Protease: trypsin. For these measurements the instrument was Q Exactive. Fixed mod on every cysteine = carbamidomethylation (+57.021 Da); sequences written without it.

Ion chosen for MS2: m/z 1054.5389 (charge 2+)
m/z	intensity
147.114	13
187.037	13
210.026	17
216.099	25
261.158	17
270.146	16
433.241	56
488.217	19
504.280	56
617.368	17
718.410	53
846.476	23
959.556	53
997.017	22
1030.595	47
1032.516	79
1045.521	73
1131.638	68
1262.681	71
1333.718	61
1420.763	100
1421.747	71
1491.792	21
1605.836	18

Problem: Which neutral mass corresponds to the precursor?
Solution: Neutral mass: 2107.063 Da; formula: (m/z − 1.00728) × 2.

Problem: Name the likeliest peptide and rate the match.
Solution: SSINTNASAMTALQTLAATNK
Chance of being right: 0.99
Other contenders: n/a

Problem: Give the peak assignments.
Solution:
* 147.114 = y1
* 216.099 = internal-NT
* 261.158 = y2
* 270.146 = b3-18
* 433.241 = y4
* 504.280 = y5
* 617.368 = y6
* 718.410 = y7
* 846.476 = y8
* 959.556 = y9
* 1030.595 = y10
* 1045.521 = precursor-18(2+)
* 1131.638 = y11
* 1262.681 = y12
* 1333.718 = y13
* 1420.763 = y14
* 1491.792 = y15
* 1605.836 = y16

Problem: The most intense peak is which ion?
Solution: The peak at m/z 1420.763 belongs to y14, i.e. the last 14 residues (SAMTALQTLAATNK), charge 1+.

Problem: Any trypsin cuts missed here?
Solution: No, none.

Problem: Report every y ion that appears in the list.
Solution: y1, y2, y4, y5, y6, y7, y8, y9, y10, y11, y12, y13, y14, y15 and y16.